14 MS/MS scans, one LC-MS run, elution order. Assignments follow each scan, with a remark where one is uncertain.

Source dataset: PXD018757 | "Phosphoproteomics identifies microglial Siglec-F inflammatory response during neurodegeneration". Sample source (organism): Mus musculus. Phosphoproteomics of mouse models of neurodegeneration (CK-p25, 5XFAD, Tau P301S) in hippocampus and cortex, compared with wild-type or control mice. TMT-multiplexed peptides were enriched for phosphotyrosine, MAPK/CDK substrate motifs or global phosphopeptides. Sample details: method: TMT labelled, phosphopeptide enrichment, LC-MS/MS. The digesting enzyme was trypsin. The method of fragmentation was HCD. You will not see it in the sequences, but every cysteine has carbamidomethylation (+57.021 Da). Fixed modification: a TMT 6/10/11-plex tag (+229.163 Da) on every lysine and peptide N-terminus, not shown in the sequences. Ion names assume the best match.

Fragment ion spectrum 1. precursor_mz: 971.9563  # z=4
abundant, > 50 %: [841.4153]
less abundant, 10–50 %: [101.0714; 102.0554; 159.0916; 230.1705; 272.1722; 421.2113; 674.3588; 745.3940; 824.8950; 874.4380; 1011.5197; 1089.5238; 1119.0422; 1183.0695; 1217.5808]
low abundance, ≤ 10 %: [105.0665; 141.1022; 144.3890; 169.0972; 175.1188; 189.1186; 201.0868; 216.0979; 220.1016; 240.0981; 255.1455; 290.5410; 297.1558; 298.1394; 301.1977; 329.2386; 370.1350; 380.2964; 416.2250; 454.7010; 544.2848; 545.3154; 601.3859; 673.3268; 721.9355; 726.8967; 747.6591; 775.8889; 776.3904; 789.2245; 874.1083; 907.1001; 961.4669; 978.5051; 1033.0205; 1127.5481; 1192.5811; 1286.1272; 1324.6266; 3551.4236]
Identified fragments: 101.0714 = imm(Q), 102.0554 = imm(E), 141.1022 = internal PA-CO, 159.0916 = imm(W), 169.0972 = internal PA, 175.1188 = y1, 201.0868 = internal EA, 216.0979 = internal SQ, 230.1705 = whole tag, 255.1455 = y2-NH3, 272.1722 = y2, 298.1394 = internal PAE, 329.2386 = b1, 416.2250 = y4, 421.2113 = y8++, 544.2848 = y5, 545.3154 = b3, 673.3268 = y6, 674.3588 = b4, 745.3940 = b5, 775.8889 = y15-H2O++, 776.3904 = y15-H2O++ M+1, 841.4153 = y8, 874.4380 = b6, 961.4669 = b7, 1011.5197 = y10, 1089.5238 = b8, 1217.5808 = b9, 1324.6266 = y13-NH3
Proposed peptide: VSEEAESQQWDT[Phospho]SKGDQVSQN[Deamidated]GLPAEQGSPR with an M+1 precursor [0.45] or VSEEAESQQWDTSKGDQVS[Phospho]QNGLPAEQGSPR with an M+2 precursor [0.20] or VSEEAESQQWDTS[Phospho]KGDQVSQNGLPAEQGSPR with an M+2 precursor [0.15] or VSEEAESQQWDT[Phospho]SKGDQVSQNGLPAEQGSPR with an M+2 precursor [0.10]
Precursor neutral mass: 3883.796 Da (M+1 peak)

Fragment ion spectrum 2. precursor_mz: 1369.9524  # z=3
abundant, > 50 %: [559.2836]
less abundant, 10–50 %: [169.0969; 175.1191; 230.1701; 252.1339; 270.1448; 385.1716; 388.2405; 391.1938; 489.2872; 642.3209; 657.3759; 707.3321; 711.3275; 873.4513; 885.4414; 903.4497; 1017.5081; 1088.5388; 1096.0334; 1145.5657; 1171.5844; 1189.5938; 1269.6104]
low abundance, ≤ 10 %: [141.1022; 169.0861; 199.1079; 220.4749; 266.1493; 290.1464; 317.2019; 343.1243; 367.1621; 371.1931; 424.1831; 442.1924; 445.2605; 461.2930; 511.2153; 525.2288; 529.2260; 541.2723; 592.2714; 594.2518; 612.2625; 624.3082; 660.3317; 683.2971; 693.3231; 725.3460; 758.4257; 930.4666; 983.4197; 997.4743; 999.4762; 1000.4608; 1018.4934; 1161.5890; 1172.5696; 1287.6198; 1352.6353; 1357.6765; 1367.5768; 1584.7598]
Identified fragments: 141.1022 = internal PA-CO, 169.0969 = internal PA, 175.1191 = y1, 199.1079 = internal TP, 230.1701 = whole tag, 252.1339 = internal ATP-H2O, 270.1448 = internal ATP, 290.1464 = y2, 317.2019 = b1, 371.1931 = internal TPAT, 385.1716 = internal PATD, 388.2405 = b2, 391.1938 = y3, 442.1924 = internal PATDG, 461.2930 = a3, 489.2872 = b3, 529.2260 = internal PATDGS, 541.2723 = y5-H2O, 559.2836 = y5, 642.3209 = y6-H3PO4, 657.3759 = b5, 758.4257 = b6, 873.4513 = b7, 885.4414 = y9-H3PO4, 930.4666 = b8, 983.4197 = y9, 1000.4608 = y10-H3PO4, 1017.5081 = b9, 1088.5388 = b10, 1161.5890 = a11, 1171.5844 = b11-H2O, 1189.5938 = b11, 1269.6104 = y13-H3PO4, 1357.6765 = b13, 1367.5768 = y13
Proposed peptide: SATPATDGSATPATDGSVT[Phospho]PATDGSITPATDGSVT[Phospho]PATDR with an M+1 precursor [0.25] or SATPATDGSATPATDGSVTPATDGSIT[Phospho]PATDGSVT[Phospho]PATDR with an M+1 precursor [0.20] or SATPATDGSATPATDGS[Phospho]VTPATDGSITPATDGSVT[Phospho]PATDR with an M+1 precursor [0.10] or SATPATDGSATPATDGSVTPATDGS[Phospho]ITPATDGSVT[Phospho]PATDR with an M+1 precursor [0.10]
These differ only in where the modification sits.
Precursor neutral mass: 4106.835 Da (M+1 peak)

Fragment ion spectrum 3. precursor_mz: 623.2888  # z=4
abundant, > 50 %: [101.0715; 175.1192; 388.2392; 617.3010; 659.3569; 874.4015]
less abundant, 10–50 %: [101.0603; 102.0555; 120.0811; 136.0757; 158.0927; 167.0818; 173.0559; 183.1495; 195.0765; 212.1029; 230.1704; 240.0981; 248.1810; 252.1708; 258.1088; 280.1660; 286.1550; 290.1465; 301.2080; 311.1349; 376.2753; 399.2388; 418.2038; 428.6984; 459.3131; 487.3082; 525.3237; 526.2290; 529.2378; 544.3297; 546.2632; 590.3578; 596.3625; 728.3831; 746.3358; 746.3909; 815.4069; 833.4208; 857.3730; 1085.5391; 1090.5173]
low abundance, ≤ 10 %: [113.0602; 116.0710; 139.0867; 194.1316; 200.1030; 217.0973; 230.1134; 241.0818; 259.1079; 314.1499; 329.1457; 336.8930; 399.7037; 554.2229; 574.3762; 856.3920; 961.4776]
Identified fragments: 101.0715 = imm(Q), 102.0555 = imm(E), 120.0811 = imm(F), 158.0927 = y1-NH3, 173.0559 = internal GD, 175.1192 = y1, 200.1030 = internal AQ, 230.1134 = internal QE-CO, 230.1704 = whole tag, 240.0981 = internal QE-H2O, 258.1088 = internal QE, 290.1465 = y2, 301.2080 = b1, 311.1349 = internal QEA-H2O, 329.1457 = internal QEA, 388.2392 = b2, 418.2038 = y3, 428.6984 = y7-H2O++, 459.3131 = a3, 487.3082 = b3, 529.2378 = y4-NH3, 544.3297 = b4, 546.2632 = y4, 617.3010 = y5, 659.3569 = b5, 728.3831 = b6-H2O, 746.3909 = b6, 815.4069 = b7-H2O, 833.4208 = b7, 856.3920 = y7-H2O, 857.3730 = y7-NH3, 874.4015 = y7, 961.4776 = b8, 1090.5173 = b9
Proposed peptide: ASVGDSSQEFS[Phospho]PIQEAQQDR with an M+2 precursor [0.99]
Mods: phosphorylation on S11
Precursor neutral mass: 2489.126 Da (M+2 peak)

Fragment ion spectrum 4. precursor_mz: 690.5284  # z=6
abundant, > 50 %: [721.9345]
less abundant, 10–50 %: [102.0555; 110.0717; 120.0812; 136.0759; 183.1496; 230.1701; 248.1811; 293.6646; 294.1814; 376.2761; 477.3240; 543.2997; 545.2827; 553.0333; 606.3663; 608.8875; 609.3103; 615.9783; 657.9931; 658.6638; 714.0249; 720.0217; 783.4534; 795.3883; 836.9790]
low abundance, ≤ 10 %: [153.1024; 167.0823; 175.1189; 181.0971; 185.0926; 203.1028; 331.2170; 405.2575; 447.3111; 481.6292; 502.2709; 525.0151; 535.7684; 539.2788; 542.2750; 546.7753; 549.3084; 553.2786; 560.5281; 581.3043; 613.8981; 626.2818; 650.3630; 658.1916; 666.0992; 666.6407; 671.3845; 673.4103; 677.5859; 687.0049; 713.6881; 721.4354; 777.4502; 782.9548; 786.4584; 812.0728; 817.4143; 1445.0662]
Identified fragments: 102.0555 = imm(E), 110.0717 = imm(H), 230.1701 = whole tag, 331.2170 = b1, 376.2761 = y1, 477.3240 = y2, 481.6292 = y9+++, 543.2997 = b3, 606.3663 = y3, 608.8875 = y7++, 673.4103 = y8++, 721.9345 = y9++, 777.4502 = y10-H2O++, 786.4584 = y10++, 795.3883 = b5, 836.9790 = y11++
Proposed peptide: TPN[Deamidated]HDGGKHT[Phospho]EPNETTPLTEPEKGPVETK [0.90]
Mods: deamidation on N3 and phosphorylation on T10
Precursor error: +4.6 ppm
Precursor neutral mass: 4137.127 Da

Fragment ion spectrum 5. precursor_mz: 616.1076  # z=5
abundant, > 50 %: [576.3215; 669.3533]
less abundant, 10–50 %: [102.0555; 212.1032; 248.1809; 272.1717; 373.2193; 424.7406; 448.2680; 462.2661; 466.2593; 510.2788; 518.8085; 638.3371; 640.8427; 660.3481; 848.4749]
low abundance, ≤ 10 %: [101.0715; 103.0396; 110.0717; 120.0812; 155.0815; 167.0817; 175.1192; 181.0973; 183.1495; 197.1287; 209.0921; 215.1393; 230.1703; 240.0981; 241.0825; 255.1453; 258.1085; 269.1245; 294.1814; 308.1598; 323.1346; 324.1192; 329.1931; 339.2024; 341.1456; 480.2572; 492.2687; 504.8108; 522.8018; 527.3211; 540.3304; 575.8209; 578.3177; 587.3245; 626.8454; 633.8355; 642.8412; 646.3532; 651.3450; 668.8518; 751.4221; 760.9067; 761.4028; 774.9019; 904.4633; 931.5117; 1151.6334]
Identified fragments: 102.0555 = imm(E), 110.0717 = imm(H), 175.1192 = y1, 230.1703 = whole tag, 255.1453 = y2-NH3, 272.1717 = y2, 373.2193 = y3, 492.2687 = y4-H2O, 510.2788 = y4
Proposed peptide: SYWLGSGRTEAWEWSWPWAHTPR with an M+1 precursor [0.30]
Precursor neutral mass: 3075.502 Da (M+1 peak)

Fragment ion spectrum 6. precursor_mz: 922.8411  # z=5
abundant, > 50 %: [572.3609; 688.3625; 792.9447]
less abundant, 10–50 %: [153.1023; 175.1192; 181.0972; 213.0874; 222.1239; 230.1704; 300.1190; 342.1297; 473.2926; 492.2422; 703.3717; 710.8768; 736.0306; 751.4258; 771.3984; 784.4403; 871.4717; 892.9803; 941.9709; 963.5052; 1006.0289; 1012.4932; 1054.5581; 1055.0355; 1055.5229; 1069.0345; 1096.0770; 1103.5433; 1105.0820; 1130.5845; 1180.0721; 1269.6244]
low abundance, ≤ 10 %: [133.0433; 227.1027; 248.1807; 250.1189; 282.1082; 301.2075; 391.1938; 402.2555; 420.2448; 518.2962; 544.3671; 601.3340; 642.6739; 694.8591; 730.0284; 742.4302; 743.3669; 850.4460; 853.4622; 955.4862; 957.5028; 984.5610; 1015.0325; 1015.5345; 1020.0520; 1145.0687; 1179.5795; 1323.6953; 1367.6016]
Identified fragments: 133.0433 = imm(C(cam)), 175.1192 = y1, 213.0874 = internal PD, 227.1027 = internal PE, 230.1704 = whole tag, 282.1082 = internal PDS-H2O, 300.1190 = internal PDS, 301.2075 = b1, 342.1297 = internal PED, 391.1938 = y3, 402.2555 = b2, 473.2926 = b3, 492.2422 = y4, 518.2962 = internal CK, 544.3671 = a4, 572.3609 = b4, 688.3625 = y6, 736.0306 = y17+++, 742.4302 = internal PEGTK, 751.4258 = b10++, 771.3984 = y7-H3PO4, 784.4403 = b6, 792.9447 = b11-H3PO4++, 853.4622 = b7-H2O, 871.4717 = b7, 892.9803 = y14-H3PO4++, 941.9709 = y14++, 957.5028 = y15-H3PO4++, 963.5052 = b14-H3PO4++, 984.5610 = b8, 1006.0289 = y16-H3PO4++, 1012.4932 = b14++, 1020.0520 = b15-H3PO4++, 1054.5581 = y17-H3PO4++, 1069.0345 = b15++, 1103.5433 = y17++, 1145.0687 = y18-H3PO4++, 1269.6244 = y11-H3PO4, 1367.6016 = y11
Proposed peptide: ATAVPDSLCKT[Phospho]PEDIST[Phospho]PPEGTKPCLQT[Phospho]PVTSER [0.80] or ATAVPDSLCKT[Phospho]PEDIS[Phospho]TPPEGTKPCLQT[Phospho]PVTSER [0.20]
These differ only in where the modification sits.
Precursor neutral mass: 4609.169 Da

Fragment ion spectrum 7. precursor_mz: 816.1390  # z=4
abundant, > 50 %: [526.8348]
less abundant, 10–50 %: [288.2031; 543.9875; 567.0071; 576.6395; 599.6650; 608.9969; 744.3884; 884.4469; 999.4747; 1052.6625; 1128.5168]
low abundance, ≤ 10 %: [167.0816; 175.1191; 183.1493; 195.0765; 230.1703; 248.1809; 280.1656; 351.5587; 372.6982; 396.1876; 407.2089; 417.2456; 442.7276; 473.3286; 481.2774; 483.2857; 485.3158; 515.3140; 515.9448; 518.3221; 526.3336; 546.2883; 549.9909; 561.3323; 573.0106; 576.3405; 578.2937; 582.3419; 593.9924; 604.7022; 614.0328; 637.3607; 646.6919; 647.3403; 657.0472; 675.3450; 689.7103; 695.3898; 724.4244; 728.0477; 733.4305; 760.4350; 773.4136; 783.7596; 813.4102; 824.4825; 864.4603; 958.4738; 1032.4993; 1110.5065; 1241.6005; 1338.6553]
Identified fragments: 175.1191 = y1, 230.1703 = whole tag, 288.2031 = y2, 372.6982 = y6++, 396.1876 = internal PPSN, 407.2089 = y7-H3PO4++, 417.2456 = y3, 442.7276 = y8-H3PO4++, 485.3158 = b4++, 515.3140 = b2, 515.9448 = b9+++, 526.8348 = b5-H3PO4++, 546.2883 = y4, 647.3403 = y5, 724.4244 = b9-H3PO4++, 744.3884 = y6, 773.4136 = b9++, 813.4102 = y7-H3PO4, 864.4603 = b11-H3PO4++, 884.4469 = y8-H3PO4, 999.4747 = y9-H3PO4, 1052.6625 = b5-H3PO4, 1128.5168 = y10-H3PO4, 1241.6005 = y11-H3PO4, 1338.6553 = y12-H3PO4
Proposed peptide: ERPKT[Phospho]PPSNLS[Phospho]PIEDAS[Phospho]PTEELR [0.98]
Mods: phosphorylation on T5, phosphorylation on S11 and phosphorylation on S17
Precursor error: +2.9 ppm
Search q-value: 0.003
Precursor neutral mass: 3260.527 Da

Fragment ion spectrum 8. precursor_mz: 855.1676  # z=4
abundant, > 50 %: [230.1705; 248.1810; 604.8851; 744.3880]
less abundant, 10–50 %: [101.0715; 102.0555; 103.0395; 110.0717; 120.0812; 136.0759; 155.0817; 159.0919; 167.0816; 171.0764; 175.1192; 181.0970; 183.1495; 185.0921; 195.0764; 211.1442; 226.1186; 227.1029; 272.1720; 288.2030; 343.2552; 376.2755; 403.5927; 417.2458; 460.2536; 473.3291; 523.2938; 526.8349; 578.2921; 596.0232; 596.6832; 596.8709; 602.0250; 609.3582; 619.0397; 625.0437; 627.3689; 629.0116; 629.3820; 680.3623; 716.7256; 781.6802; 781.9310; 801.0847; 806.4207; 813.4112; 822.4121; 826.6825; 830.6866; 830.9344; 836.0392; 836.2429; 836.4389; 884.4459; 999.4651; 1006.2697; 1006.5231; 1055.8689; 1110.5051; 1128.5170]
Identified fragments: 102.0555 = imm(E), 175.1192 = y1, 230.1705 = whole tag, 288.2030 = y2, 417.2458 = y3, 604.8851 = b6-H3PO4++, 744.3880 = y6, 813.4112 = y7-H3PO4, 884.4459 = y8-H3PO4, 999.4651 = y9-H3PO4, 1128.5170 = y10-H3PO4
Proposed peptide: RERPKT[Phospho]PPSNLS[Phospho]PIEDAS[Phospho]PTEELR [0.65] or RERPKT[Phospho]PPS[Phospho]NLSPIEDAS[Phospho]PTEELR [0.15]
These differ only in where the modification sits.
Precursor neutral mass: 3416.641 Da

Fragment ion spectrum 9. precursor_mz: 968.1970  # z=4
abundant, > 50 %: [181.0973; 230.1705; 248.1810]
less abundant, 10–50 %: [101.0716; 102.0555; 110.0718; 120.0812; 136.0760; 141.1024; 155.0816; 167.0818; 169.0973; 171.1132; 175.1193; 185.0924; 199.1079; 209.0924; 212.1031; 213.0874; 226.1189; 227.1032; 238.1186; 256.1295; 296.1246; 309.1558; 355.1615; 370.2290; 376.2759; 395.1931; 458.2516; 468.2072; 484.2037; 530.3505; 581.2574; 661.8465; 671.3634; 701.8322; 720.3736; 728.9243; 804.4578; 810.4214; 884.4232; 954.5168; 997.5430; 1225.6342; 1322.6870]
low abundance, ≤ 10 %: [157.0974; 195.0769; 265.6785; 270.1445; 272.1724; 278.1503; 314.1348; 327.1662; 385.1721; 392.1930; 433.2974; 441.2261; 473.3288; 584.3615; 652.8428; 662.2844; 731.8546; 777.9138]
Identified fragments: 102.0555 = imm(E), 110.0718 = imm(H), 175.1193 = y1, 226.1189 = internal PAG, 230.1705 = whole tag, 309.1558 = internal PNP, 370.2290 = b2-H3PO4, 392.1930 = b5-H2O++, 441.2261 = y3-NH3, 458.2516 = y3, 468.2072 = b2, 584.3615 = internal PKE, 652.8428 = y13-H2O++, 661.8465 = y13++, 671.3634 = y6, 777.9138 = b10-H3PO4++, 804.4578 = b6-H3PO4, 884.4232 = b6-H2O, 954.5168 = y9, 1225.6342 = y12, 1322.6870 = y13
Proposed peptide: GT[Phospho]PVHTPKES[Phospho]PAGT[Phospho]PNPT[Phospho]PPSSPSVGGVPWR [0.45] or GT[Phospho]PVHT[Phospho]PKESPAGT[Phospho]PNPT[Phospho]PPSSPSVGGVPWR [0.20] or GT[Phospho]PVHT[Phospho]PKES[Phospho]PAGT[Phospho]PNPTPPSSPSVGGVPWR [0.10] or GTPVHT[Phospho]PKES[Phospho]PAGT[Phospho]PNPT[Phospho]PPSSPSVGGVPWR [0.05]
These differ only in where the modification sits.
Precursor neutral mass: 3868.759 Da

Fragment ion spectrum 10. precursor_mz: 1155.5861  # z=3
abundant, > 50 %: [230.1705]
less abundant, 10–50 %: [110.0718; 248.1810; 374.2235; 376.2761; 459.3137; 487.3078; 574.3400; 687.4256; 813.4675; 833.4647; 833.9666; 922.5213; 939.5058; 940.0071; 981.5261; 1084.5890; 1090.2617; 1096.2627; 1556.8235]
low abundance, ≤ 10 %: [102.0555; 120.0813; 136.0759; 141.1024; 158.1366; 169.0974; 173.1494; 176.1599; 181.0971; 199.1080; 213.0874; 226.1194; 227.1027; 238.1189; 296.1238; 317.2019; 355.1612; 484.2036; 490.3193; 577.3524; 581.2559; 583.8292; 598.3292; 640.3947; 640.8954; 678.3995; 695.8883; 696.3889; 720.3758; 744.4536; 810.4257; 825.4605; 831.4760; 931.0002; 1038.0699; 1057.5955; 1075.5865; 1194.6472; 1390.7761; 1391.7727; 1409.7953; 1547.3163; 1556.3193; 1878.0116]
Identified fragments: 102.0555 = imm(E), 110.0718 = imm(H), 120.0813 = imm(F), 213.0874 = internal PD, 230.1705 = whole tag, 317.2019 = b1, 374.2235 = b2, 376.2761 = y1, 459.3137 = a3, 487.3078 = b3, 490.3193 = y2, 574.3400 = b4, 577.3524 = y3, 640.3947 = y7++, 640.8954 = y7++ M+1, 678.3995 = y4, 687.4256 = b5, 744.4536 = b6, 813.4675 = b7-H3PO4, 825.4605 = y5, 833.4647 = y10++, 833.9666 = y10++ M+1, 922.5213 = y6, 931.0002 = y12-NH3++, 939.5058 = y12++, 940.0071 = y12++ M+1, 1057.5955 = b9-H3PO4, 1194.6472 = b10-H3PO4, 1878.0116 = y12
Proposed peptide: SGISLGS[Phospho]PFHLT[Phospho]PDQEEKPFTSNK with an M+1 precursor [0.99]
Mods: phosphorylation on S7 and phosphorylation on T12
Precursor neutral mass: 3463.736 Da (M+1 peak)

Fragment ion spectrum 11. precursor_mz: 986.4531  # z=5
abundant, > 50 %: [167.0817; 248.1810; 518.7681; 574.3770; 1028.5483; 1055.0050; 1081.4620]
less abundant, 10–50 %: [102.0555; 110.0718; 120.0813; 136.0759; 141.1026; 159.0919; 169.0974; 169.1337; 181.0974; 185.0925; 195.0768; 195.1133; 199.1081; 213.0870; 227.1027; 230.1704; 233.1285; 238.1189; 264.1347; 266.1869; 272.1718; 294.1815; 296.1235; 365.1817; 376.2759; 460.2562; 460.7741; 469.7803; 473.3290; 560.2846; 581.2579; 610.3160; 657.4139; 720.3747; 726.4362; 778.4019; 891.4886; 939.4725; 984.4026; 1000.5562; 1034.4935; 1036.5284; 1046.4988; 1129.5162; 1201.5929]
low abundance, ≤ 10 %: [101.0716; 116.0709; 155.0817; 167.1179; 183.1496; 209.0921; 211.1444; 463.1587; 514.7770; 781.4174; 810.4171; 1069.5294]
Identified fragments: 101.0716 = imm(Q), 102.0555 = imm(E), 110.0718 = imm(H), 120.0813 = imm(F), 136.0759 = imm(Y), 141.1026 = internal PA-CO, 167.0817 = internal PS-H2O, 167.1179 = internal PP-CO, 169.0974 = internal PA, 181.0974 = internal PT-H2O, 185.0925 = internal PS, 195.1133 = internal PP, 199.1081 = internal PT, 209.0921 = internal PE-H2O, 213.0870 = internal DP, 227.1027 = internal PE, 230.1704 = whole tag, 294.1815 = internal PPV, 376.2759 = y1, 463.1587 = internal T[Phospho]PPS, 469.7803 = y7-H3PO4++, 514.7770 = b8++, 518.7681 = y7++, 560.2846 = y8-H3PO4++, 574.3770 = y3, 610.3160 = b4, 657.4139 = y4-H3PO4, 778.4019 = b6, 781.4174 = b13++, 891.4886 = b7, 939.4725 = y6, 1000.5562 = a8, 1028.5483 = b8, 1034.4935 = y16-H3PO4++, 1036.5284 = y7, 1046.4988 = b18-NH3++, 1055.0050 = b18++, 1201.5929 = b21++
Proposed peptide: EGGHPALHPPPELCSQGDPPVPS[Phospho]PPPDLESYFT[Phospho]PPST[Phospho]PTK [0.60] or EGGHPALHPPPELCSQGDPPVPS[Phospho]PPPDLES[Phospho]YFTPPST[Phospho]PTK [0.10] or EGGHPALHPPPELCSQGDPPVPSPPPDLES[Phospho]YFT[Phospho]PPST[Phospho]PTK [0.10]
These differ only in where the modification sits.
Precursor neutral mass: 4927.229 Da

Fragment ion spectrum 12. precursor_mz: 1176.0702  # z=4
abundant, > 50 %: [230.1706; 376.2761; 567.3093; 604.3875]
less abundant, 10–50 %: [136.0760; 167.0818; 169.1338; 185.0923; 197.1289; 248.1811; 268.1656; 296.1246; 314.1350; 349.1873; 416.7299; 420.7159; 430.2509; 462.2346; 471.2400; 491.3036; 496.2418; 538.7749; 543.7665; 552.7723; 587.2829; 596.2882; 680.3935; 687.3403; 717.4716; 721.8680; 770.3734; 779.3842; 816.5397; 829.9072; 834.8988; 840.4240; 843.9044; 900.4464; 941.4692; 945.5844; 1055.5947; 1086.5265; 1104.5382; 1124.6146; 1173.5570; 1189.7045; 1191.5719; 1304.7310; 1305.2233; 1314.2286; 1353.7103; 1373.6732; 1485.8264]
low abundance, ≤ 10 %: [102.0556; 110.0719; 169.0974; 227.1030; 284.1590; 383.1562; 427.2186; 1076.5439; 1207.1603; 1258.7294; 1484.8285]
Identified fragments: 102.0556 = imm(E), 110.0719 = imm(H), 136.0760 = imm(Y), 167.0818 = internal PS-H2O, 169.1338 = internal PV-CO, 185.0923 = internal PS, 197.1289 = internal PV, 227.1030 = internal PE, 230.1706 = whole tag, 268.1656 = internal PVA, 284.1590 = b3++, 296.1246 = internal PSE-H2O, 314.1350 = internal PSE, 376.2761 = y1, 420.7159 = b5++, 427.2186 = internal PSEL, 430.2509 = b2, 462.2346 = b6-H2O++, 471.2400 = b6++, 491.3036 = y2, 543.7665 = b7-H2O++, 552.7723 = b7++, 567.3093 = b3, 587.2829 = b8-H2O++, 596.2882 = b8++, 604.3875 = y3, 680.3935 = b4, 687.3403 = b10-H3PO4++, 717.4716 = y4, 779.3842 = b12-H3PO4++, 816.5397 = y5, 840.4240 = b5, 843.9044 = b13-H3PO4++, 900.4464 = b14-H3PO4++, 941.4692 = b6, 945.5844 = y6, 1076.5439 = a7, 1086.5265 = b7-H2O, 1104.5382 = b7, 1173.5570 = b8-H2O, 1189.7045 = y8, 1191.5719 = b8, 1258.7294 = y9-H3PO4, 1353.7103 = y20-H3PO4++, 1373.6732 = b10-H3PO4, 1484.8285 = y11-H3PO4, 1485.8264 = y11-H3PO4 M+1
Proposed peptide: AEHICTYSLS[Phospho]PSELPVASVEKDS[Phospho]PES[Phospho]PFEVIIDK [0.80] or AEHICTYSLS[Phospho]PSELPVAS[Phospho]VEKDSPES[Phospho]PFEVIIDK [0.15]
These differ only in where the modification sits.
Precursor neutral mass: 4700.252 Da

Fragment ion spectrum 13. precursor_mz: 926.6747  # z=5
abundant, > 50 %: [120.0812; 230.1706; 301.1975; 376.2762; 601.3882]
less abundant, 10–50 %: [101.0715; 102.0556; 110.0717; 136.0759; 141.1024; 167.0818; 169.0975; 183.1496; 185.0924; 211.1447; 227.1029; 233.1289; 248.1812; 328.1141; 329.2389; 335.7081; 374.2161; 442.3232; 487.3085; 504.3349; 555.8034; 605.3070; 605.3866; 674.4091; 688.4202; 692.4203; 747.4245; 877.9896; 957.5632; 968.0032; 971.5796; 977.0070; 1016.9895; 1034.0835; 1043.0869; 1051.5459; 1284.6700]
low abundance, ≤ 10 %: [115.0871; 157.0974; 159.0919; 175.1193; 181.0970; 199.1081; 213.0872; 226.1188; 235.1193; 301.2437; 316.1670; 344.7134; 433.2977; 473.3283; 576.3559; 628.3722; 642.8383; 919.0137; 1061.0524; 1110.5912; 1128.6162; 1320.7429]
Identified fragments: 101.0715 = imm(Q), 102.0556 = imm(E), 110.0717 = imm(H), 120.0812 = imm(F), 136.0759 = imm(Y), 141.1024 = internal PA-CO, 157.0974 = internal SP-CO, 167.0818 = internal SP-H2O, 169.0975 = internal PA, 183.1496 = internal PI-CO, 185.0924 = internal SP, 199.1081 = internal EP-CO, 211.1447 = internal PI, 213.0872 = internal PD, 226.1188 = internal PQ, 227.1029 = internal EP, 230.1706 = whole tag, 301.1975 = y3++, 301.2437 = a1, 316.1670 = internal PAF, 328.1141 = internal PDD, 329.2389 = b1, 335.7081 = y4-H3PO4++, 376.2762 = y1, 442.3232 = b2, 487.3085 = y2-NH3, 504.3349 = y2, 555.8034 = y8-H3PO4++, 601.3882 = y3, 605.3070 = internal PGHALE, 605.3866 = b3, 674.4091 = b4-H2O, 692.4203 = b4, 747.4245 = internal PYEK, 957.5632 = internal PYEKPL, 971.5796 = b7-H3PO4, 977.0070 = b16-H3PO4++, 1016.9895 = b16-H2O++, 1034.0835 = y14-H3PO4++, 1051.5459 = b7-H2O, 1061.0524 = b18-H3PO4++, 1110.5912 = y8-H3PO4, 1320.7429 = y10-H3PO4
Proposed peptide: VLYSPIS[Phospho]PLS[Phospho]PGHALEPAFVPYEKPLPDDIS[Phospho]PQK [0.40] or VLYS[Phospho]PIS[Phospho]PLS[Phospho]PGHALEPAFVPYEKPLPDDISPQK [0.20] or VLYSPIS[Phospho]PLS[Phospho]PGHALEPAFVPY[Phospho]EKPLPDDISPQK [0.10] or VLYS[Phospho]PISPLS[Phospho]PGHALEPAFVPYEKPLPDDIS[Phospho]PQK [0.05]
These differ only in where the modification sits.
Precursor neutral mass: 4628.337 Da

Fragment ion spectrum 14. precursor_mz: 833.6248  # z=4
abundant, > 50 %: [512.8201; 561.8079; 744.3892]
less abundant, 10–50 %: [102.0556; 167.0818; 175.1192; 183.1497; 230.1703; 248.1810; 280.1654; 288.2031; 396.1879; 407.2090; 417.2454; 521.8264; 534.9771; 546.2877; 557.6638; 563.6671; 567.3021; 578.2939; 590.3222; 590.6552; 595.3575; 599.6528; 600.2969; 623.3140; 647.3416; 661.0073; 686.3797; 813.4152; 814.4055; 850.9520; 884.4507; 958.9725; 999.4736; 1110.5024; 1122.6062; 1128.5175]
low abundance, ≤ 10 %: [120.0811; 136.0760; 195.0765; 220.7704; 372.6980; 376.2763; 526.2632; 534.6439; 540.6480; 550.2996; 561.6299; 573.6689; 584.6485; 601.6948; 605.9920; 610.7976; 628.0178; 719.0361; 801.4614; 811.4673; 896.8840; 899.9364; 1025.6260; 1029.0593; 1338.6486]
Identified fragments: 102.0556 = imm(E), 175.1192 = y1, 230.1703 = whole tag, 288.2031 = y2, 372.6980 = y6++, 396.1879 = internal PPSN, 407.2090 = y7-H3PO4++, 417.2454 = y3, 546.2877 = y4, 561.8079 = b5-H3PO4++, 610.7976 = b5++, 647.3416 = y5, 744.3892 = y6, 813.4152 = y7-H3PO4, 884.4507 = y8-H3PO4, 999.4736 = y9-H3PO4, 1122.6062 = b5-H3PO4, 1128.5175 = y10-H3PO4, 1338.6486 = y12-H3PO4
Proposed peptide: ERS[Phospho]KT[Phospho]PPSNLS[Phospho]PIEDAS[Phospho]PTEELR [0.80] or ERS[Phospho]KT[Phospho]PPS[Phospho]NLSPIEDAS[Phospho]PTEELR [0.15]
These differ only in where the modification sits.
Precursor neutral mass: 3330.470 Da